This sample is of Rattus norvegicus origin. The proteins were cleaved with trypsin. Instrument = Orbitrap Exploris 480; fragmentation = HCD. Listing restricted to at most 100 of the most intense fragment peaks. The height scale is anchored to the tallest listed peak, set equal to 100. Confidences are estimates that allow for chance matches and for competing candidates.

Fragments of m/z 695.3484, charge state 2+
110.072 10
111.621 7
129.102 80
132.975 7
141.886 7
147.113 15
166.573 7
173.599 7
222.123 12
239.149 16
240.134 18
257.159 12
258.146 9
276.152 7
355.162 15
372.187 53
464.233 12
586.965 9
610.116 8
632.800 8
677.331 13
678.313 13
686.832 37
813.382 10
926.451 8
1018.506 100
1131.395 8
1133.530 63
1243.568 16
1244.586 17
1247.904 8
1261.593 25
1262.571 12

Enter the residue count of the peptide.
Number of residues: 12.

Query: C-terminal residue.
Lysine, i.e. K.

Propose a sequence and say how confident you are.
KQDPETNLSTEK [very high]

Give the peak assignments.
y1-H2O+ at 129.102, y1+ at 147.113, b2-H2O+ at 239.149, b2-NH3+ at 240.134, b2+ at 257.159, y2-H2O+ at 258.146, y2+ at 276.152, b3-NH3+ at 355.162, b3+ at 372.187, y4+ at 464.233, precursor-NH3++ at 686.832, b7+ at 813.382, b8+ at 926.451, y9+ at 1018.506, y10+ at 1133.530, b11+ at 1243.568, y11-NH3+ at 1244.586, y11+ at 1261.593

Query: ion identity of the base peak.
m/z 1018.506 is due to y9+, that is, the last 9 residues (PETNLSTEK), charge 1+.

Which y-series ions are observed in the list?
y1, y2, y4, y9, y10 and y11.

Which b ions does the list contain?
b2, b3, b7, b8 and b11.